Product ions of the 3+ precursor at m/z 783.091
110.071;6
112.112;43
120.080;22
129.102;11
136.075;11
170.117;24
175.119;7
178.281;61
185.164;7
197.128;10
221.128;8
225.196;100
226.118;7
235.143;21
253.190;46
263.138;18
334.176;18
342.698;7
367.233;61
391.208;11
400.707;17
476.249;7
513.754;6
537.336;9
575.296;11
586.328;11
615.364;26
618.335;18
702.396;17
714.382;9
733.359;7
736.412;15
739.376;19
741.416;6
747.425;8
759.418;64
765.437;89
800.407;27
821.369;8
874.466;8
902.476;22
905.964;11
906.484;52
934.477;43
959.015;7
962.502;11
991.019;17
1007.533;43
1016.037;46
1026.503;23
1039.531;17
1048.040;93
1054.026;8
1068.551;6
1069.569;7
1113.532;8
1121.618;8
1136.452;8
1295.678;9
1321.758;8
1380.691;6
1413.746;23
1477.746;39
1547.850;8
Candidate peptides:
1) [Delta:H(2)C(2)]-IINLGPVHPGPLSPEPQPM[Oxidation]GVR (0.75)
Neutral mass: 2346.251 Da
Peak identities:
H immonium	110.071
a1	112.112
y1	175.119
int PV	197.128
a2	225.196
int PQ	226.118
b2	253.190
b3	367.233
int GPVH	391.208
y7(2+)	400.707
y9(2+)	513.754
b5	537.336
y5	575.296
y7-64	736.412
y14(2+)	739.376
y7	800.407
y18-64(2+)	902.476
y17(2+)	905.964
y18(2+)	934.477
y19-64(2+)	959.015
y9-64	962.502
y19(2+)	991.019
y20-64(2+)	1016.037
y9	1026.503
y20-17(2+)	1039.531
y20(2+)	1048.040
y10	1113.532
b13	1321.758
y13	1380.691
y14-64	1413.746
y14	1477.746
b15	1547.850

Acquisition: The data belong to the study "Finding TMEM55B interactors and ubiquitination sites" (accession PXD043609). organism=Homo sapiens. Protease used: trypsin. Measured on Orbitrap Fusion Lumos (HCD).